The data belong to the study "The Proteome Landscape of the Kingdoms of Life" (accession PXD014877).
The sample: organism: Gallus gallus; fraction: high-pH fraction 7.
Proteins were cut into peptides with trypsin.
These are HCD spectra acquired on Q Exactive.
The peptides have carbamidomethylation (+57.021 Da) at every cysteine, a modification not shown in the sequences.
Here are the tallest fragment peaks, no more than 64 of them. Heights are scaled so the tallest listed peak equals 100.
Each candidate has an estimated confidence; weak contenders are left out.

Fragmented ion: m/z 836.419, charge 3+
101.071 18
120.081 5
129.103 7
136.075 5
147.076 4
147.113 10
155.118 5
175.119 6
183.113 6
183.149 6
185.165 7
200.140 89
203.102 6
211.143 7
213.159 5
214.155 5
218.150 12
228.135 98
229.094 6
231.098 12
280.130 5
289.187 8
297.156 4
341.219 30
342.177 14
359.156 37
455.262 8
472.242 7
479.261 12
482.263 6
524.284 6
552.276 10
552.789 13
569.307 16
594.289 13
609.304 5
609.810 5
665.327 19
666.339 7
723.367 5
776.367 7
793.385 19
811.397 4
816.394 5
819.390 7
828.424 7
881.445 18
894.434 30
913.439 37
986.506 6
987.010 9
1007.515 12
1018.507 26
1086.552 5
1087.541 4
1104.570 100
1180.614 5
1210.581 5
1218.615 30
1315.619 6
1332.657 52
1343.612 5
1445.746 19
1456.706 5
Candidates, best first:
#1 TEQLPLPPFHHPM[Oxidation]LQQDSFTK | very likely, 90%
Monoisotopic mass: 2506.2315 Da
Share of listed intensity explained: 22%
Source protein: Methylated-DNA--protein-cysteine methyltransferase (MGMT, A0A1D5PYE3)
Residues: 155-175
Precursor neutral mass: 2506.235 Da
Order taken from the database: T1-E2, P5-L6, F9-H11, P12-D17, S18-T20
Peak annotations:
101.071 18 immonium Q
120.081 5 immonium F
129.103 7 y1-H2O
136.075 5 unassigned
147.076 4 unassigned
147.113 10 y1
155.118 5 unassigned
175.119 6 unassigned
183.113 6 unassigned
183.149 6 unassigned
185.165 7 unassigned
200.140 89 unassigned
203.102 6 a2
211.143 7 unassigned
213.159 5 unassigned
214.155 5 unassigned
218.150 12 unassigned
228.135 98 unassigned
229.094 6 unassigned
231.098 12 b2
280.130 5 unassigned
289.187 8 unassigned
297.156 4 unassigned
341.219 30 unassigned
342.177 14 unassigned
359.156 37 b3
455.262 8 unassigned
472.242 7 b4
479.261 12 unassigned
482.263 6 y4
524.284 6 unassigned
552.276 10 unassigned
552.789 13 unassigned
569.307 16 unassigned
594.289 13 unassigned
609.304 5 unassigned
609.810 5 unassigned
665.327 19 unassigned
666.339 7 unassigned
723.367 5 unassigned
776.367 7 unassigned
793.385 19 unassigned
811.397 4 unassigned
816.394 5 y13²⁺
819.390 7 unassigned
828.424 7 unassigned
881.445 18 y15-CH4SO²⁺
894.434 30 unassigned
913.439 37 y15²⁺
986.506 6 y17-CH4SO²⁺
987.010 9 y17-CH4SO²⁺ iso1
1007.515 12 unassigned
1018.507 26 y17²⁺
1086.552 5 unassigned
1087.541 4 unassigned
1104.570 100 unassigned
1180.614 5 unassigned
1210.581 5 y10
1218.615 30 unassigned
1315.619 6 unassigned
1332.657 52 unassigned
1343.612 5 unassigned
1445.746 19 unassigned
1456.706 5 unassigned